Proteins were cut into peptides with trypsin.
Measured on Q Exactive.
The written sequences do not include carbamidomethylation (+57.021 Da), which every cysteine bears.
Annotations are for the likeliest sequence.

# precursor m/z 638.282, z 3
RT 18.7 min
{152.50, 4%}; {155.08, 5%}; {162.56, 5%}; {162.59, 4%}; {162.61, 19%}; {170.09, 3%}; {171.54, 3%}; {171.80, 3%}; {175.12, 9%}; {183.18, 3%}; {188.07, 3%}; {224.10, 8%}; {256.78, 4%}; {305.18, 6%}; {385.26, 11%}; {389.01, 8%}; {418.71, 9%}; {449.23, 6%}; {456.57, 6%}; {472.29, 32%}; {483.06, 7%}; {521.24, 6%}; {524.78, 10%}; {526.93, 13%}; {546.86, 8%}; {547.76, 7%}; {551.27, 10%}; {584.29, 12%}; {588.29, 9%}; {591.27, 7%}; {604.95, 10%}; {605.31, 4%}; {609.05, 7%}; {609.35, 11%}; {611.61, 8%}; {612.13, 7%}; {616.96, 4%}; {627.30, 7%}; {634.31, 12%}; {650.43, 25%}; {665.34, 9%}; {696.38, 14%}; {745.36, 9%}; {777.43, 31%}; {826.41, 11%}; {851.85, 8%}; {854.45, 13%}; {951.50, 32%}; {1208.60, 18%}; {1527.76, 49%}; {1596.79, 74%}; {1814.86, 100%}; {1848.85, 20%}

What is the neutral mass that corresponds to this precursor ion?
With 1.00728 as the proton mass, (m/z − 1.00728) × 3 = 1911.824 Da.

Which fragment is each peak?
175.12 [y1] | 385.26 [y3] | 472.29 [y4] | 609.35 [y5] | 305.18 [y5^2] | 696.38 [y6] | 854.45 [y8] | 951.50 [y9] | 524.78 [y10^2] | 665.34 [y13^2] | 1527.76 [y15] | 588.29 [y12-NH3^2] | 1596.79 [y16-H3PO4] | 155.08 [b2-CH4SO]

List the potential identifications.
M(ox)AS(ph)PTHSGPPSASHSPLR, 85%; M(ox)ASPT(ph)HSGPPSASHSPLR, 15%

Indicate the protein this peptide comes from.
Microtubule-associated protein 1B-like isoform X1 (LOC113066880, A0A6P6ME03, Carassius auratus), residues 1315 to 1332.

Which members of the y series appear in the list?
y1, y3, y4, y5, y6, y8, y9, y10, y13 and y15.